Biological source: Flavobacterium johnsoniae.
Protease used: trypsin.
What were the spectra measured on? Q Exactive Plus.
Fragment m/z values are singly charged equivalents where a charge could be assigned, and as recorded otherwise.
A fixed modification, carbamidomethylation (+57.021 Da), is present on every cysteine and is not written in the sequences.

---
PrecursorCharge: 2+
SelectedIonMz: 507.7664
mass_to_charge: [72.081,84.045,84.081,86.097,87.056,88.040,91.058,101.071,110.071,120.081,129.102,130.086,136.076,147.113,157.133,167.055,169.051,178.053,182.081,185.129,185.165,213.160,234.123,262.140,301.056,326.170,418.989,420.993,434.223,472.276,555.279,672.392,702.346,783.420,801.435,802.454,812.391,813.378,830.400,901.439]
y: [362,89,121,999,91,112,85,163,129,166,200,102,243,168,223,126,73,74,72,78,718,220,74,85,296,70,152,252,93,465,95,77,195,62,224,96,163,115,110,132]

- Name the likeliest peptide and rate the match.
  {"LAQFSGTYK": "very high, 99%"}

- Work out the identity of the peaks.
  Q-NH3 immonium 84.045
K-NH3 immonium 84.081
L/I immonium 86.097
Q immonium 101.071
F immonium 120.081
y1-H2O+ 129.102
y1-NH3+ 130.086
Y immonium 136.076
y1+ 147.113
a2+ 157.133
b2+ 185.129
y5+ 555.279
y6+ 702.346
y7-H2O+ 812.391
y7-NH3+ 813.378
y7+ 830.400
y8+ 901.439